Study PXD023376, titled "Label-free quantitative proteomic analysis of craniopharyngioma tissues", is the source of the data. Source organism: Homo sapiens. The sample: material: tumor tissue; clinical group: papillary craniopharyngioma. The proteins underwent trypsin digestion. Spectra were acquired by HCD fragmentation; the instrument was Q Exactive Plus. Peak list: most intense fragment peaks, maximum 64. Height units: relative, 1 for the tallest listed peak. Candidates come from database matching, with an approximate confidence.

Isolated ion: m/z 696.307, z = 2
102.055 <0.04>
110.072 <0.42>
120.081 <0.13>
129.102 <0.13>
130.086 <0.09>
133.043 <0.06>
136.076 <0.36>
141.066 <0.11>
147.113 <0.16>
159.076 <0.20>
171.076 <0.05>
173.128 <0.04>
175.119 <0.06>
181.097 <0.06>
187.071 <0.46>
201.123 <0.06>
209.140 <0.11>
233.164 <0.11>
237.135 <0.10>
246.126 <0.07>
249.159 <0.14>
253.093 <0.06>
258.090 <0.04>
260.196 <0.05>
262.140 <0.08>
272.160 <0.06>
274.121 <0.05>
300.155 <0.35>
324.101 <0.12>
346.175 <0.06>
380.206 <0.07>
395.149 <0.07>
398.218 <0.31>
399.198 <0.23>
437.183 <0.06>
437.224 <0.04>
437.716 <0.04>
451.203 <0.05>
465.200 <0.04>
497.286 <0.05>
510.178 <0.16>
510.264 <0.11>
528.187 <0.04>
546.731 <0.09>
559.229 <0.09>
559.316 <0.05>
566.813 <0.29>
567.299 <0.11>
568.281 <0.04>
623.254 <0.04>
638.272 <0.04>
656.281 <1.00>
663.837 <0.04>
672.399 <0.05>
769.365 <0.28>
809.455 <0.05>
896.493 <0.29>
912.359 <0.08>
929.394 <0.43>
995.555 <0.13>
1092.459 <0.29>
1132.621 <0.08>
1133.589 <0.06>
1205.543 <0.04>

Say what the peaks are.
656.281 [y5] | 187.071 [b2] | 929.394 [y7] | 110.072 [immonium H] | 136.076 [immonium Y] | 300.155 [b3] | 1092.459 [y8] | 769.365 [y6] | 399.198 [y3] | 159.076 [a2] | 510.178 [int PC(+57.02)HD] | 147.113 [y1] | 129.102 [y1-H2O] | 324.101 [int YC(+57.02)] | 546.731 [y8^2+] | 559.229 [y4] | 130.086 [y1-NH3] | 262.140 [y2] | 246.126 [int C(+57.02)L-CO] | 395.149 [int PC(+57.02)H] | 253.093 [int HD] | 437.183 [int LYC(+57.02)] | 133.043 [immonium C(cam)] | 272.160 [a3] | 274.121 [int C(+57.02)L] | 1205.543 [y9] | 102.055 [immonium E] | 638.272 [y5-H2O] | 465.200 [y7^2+] | 258.090 [int PC(+57.02)] | 623.254 [b5]

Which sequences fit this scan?
GELYC(+57.02)LPC(+57.02)HDK
ID confidence: firm
Apparently also in the isolation window: FIHVSHLNANIK, 2+, precursor 696.89. Ions: 260.196 [y2] | 398.218 [b3] | 497.286 [b4] | 559.316 [y5] | 672.399 [y6] | 896.493 [y8] | 995.555 [y9] | 1132.621 [y10] | 1133.589 [b10]